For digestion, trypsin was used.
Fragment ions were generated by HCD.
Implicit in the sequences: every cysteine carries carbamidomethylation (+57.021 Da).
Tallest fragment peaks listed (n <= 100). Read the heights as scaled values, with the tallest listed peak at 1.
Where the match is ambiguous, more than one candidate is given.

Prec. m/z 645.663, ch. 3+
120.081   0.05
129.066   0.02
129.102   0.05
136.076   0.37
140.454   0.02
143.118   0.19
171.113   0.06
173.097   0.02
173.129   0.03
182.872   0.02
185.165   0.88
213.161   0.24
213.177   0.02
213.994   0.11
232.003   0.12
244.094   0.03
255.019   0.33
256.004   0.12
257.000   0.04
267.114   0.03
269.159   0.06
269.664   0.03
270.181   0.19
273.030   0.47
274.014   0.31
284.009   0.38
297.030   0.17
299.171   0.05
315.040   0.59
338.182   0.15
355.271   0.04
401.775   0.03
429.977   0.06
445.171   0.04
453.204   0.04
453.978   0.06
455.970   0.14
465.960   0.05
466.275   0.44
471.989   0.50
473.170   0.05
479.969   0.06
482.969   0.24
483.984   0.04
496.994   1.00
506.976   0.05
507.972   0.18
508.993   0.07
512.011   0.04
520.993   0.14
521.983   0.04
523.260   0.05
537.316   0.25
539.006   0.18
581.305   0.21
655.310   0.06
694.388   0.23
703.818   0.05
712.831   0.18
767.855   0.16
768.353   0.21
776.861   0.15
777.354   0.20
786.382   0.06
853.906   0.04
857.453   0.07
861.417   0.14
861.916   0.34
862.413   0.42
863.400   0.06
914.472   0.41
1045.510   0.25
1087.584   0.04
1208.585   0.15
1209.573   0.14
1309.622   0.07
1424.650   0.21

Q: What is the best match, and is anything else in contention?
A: LVGLQN(deam)TYMGYLDYRK, firm

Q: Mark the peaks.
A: y1-H2O = 129.102, imm. Y = 136.076, a2 = 185.165, b2 = 213.161, b3 = 270.181, int GLQ = 299.171, y3 = 466.275, y8++ = 523.260, y4 = 581.305, y10++ = 655.310, y5 = 694.388, y11-H2O++ = 703.818, y11++ = 712.831, y12-H2O++ = 767.855, y12-NH3++ = 768.353, y12++ = 776.861, y6 = 857.453, y14++ = 861.916, y14++ 13C = 862.413, y7 = 914.472, y8 = 1045.510, y9 = 1208.585, y10 = 1309.622, y11 = 1424.650

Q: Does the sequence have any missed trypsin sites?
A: Count: 1. Location: after R15.

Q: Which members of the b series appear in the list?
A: b2 and b3.

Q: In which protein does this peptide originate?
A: Glycosyltransferase 8 domain-containing protein 2 (GLT8D2, Q9H1C3), residues 196 to 211.

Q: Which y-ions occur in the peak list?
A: y3, y4, y5, y6, y7, y8, y9, y10, y11, y12 and y14.